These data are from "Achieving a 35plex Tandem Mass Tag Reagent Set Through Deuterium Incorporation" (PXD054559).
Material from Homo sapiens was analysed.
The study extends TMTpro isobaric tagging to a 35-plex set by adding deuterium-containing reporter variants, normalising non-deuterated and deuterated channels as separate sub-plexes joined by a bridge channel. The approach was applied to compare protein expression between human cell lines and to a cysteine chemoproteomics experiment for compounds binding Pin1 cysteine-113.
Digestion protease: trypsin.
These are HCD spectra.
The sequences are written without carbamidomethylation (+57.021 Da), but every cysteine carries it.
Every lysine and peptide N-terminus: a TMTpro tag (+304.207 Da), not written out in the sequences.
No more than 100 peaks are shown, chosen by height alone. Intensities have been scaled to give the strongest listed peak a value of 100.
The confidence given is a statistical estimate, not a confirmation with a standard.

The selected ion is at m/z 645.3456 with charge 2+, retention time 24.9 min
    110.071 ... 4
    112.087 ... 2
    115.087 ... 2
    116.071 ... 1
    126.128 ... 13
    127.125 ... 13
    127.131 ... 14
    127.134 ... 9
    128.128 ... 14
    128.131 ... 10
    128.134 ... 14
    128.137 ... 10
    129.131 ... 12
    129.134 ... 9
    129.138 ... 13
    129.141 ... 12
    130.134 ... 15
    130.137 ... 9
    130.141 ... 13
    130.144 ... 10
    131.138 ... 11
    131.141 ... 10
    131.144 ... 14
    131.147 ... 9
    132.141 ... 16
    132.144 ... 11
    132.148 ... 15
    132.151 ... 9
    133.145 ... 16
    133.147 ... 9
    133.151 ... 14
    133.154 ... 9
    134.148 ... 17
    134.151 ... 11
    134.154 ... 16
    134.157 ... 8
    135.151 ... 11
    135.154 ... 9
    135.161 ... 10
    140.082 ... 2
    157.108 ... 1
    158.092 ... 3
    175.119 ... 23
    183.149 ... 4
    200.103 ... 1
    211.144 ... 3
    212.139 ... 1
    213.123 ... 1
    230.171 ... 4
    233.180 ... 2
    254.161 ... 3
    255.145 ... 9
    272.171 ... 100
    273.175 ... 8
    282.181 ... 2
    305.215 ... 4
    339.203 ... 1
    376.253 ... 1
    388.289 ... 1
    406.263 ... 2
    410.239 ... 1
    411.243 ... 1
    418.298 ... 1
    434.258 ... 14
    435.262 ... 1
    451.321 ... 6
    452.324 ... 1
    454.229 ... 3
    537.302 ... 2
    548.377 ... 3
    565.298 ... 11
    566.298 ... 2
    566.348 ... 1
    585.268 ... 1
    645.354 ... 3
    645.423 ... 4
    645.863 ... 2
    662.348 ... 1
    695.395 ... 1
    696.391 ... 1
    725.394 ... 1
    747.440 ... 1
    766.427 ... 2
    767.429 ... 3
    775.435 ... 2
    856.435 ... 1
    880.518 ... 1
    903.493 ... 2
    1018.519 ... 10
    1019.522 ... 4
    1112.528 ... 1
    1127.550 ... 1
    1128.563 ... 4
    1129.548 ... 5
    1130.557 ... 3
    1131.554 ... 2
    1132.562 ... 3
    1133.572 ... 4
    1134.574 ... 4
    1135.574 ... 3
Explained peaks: 175.119 -> y1 +R, 272.171 -> y2 +P, 725.394 -> y6, 856.435 -> y7 +M, 434.258 -> b1 +E, 565.298 -> b2 +M, 662.348 -> b3 +P, 775.435 -> b4 +L, 903.493 -> b5 +Q, 1018.519 -> b6 +D, 157.108 -> y1-H2O, 158.092 -> y1-NH3, 254.161 -> y2-H2O, 255.145 -> y2-NH3, 406.263 -> a1, 537.302 -> a2, 747.440 -> a4, 183.149 -> PL-CO internal, 211.144 -> PL internal, 339.203 -> PLQ internal, 454.229 -> PLQD internal, 112.087 -> Imm-R-NH3, 305.215 -> intact tag, 126.128 -> reporter ion, 127.125 -> reporter ion, 127.131 -> reporter ion, 127.134 -> reporter ion, 128.128 -> reporter ion, 128.131 -> reporter ion, 128.134 -> reporter ion, 128.137 -> reporter ion, 129.131 -> reporter ion, 129.134 -> reporter ion, 129.138 -> reporter ion, 129.141 -> reporter ion, 130.134 -> reporter ion, 130.137 -> reporter ion, 130.141 -> reporter ion, 130.144 -> reporter ion, 131.138 -> reporter ion, 131.141 -> reporter ion, 131.144 -> reporter ion, 131.147 -> reporter ion, 132.141 -> reporter ion, 132.144 -> reporter ion, 132.148 -> reporter ion, 132.151 -> reporter ion, 133.145 -> reporter ion, 133.147 -> reporter ion, 133.151 -> reporter ion, 133.154 -> reporter ion, 134.148 -> reporter ion, 134.151 -> reporter ion, 134.154 -> reporter ion, 134.157 -> reporter ion, 135.151 -> reporter ion, 135.154 -> reporter ion, 135.161 -> reporter ion, 273.175 -> y2 isotope, 435.262 -> b1 isotope, 566.298 -> b2 isotope, 1019.522 -> b6 isotope
Match: EMPLQDPR
How sure: 99%
Modifications: only the fixed ones
Molecular formula: C49[13C]7H93N13[15N]2O17S
Monoisotopic mass: 1288.6770 Da
Error: -0.3 ppm
Cleavages seen: 7 of 7
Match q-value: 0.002
Measured neutral mass: 1288.677 Da